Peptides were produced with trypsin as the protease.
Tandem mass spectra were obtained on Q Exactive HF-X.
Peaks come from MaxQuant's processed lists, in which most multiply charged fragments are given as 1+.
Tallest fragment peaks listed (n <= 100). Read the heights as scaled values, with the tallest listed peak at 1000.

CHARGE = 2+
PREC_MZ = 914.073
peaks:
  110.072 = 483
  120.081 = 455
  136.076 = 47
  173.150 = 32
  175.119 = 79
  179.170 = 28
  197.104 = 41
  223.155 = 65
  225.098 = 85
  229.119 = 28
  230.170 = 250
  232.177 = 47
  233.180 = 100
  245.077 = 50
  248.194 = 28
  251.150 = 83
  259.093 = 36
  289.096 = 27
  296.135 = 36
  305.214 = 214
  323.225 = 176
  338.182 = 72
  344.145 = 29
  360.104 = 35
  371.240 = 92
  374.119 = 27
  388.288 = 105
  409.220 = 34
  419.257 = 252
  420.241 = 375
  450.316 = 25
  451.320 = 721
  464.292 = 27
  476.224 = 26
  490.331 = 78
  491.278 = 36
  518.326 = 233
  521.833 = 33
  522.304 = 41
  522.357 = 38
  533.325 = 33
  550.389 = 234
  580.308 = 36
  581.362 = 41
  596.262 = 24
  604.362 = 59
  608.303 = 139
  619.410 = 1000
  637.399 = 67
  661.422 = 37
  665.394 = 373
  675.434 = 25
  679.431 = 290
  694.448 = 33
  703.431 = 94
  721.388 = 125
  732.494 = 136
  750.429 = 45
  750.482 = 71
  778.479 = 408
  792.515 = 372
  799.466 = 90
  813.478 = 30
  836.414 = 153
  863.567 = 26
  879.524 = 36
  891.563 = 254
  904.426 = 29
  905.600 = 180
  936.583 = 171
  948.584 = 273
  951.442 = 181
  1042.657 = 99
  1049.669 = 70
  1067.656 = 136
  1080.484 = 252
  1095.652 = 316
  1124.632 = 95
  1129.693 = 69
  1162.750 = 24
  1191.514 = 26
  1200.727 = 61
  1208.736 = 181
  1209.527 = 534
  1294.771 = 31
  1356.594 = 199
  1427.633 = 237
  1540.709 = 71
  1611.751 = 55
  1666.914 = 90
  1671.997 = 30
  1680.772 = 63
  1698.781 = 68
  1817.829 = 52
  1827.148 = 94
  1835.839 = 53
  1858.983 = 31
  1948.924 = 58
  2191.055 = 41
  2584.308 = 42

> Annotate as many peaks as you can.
[(451.320, "y1"), (522.357, "y2"), (619.410, "y3"), (732.494, "y4"), (936.583, "y6"), (1049.669, "y7"), (1162.750, "y8"), (419.257, "b1"), (518.326, "b2"), (665.394, "b3"), (778.479, "b4"), (891.563, "b5"), (948.584, "b6"), (1095.652, "b7"), (1208.736, "b8"), (490.331, "a2"), (637.399, "a3"), (750.482, "a4"), (863.567, "a5"), (1067.656, "a7"), (1827.148, "precursor"), (120.081, "immonium F"), (305.214, "whole tag")]

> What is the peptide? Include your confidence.
[TMTpro]-NVFLLGFIPAK[TMTpro] 99%

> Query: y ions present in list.
y1, y2, y3, y4, y6, y7 and y8.

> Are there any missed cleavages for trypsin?
No.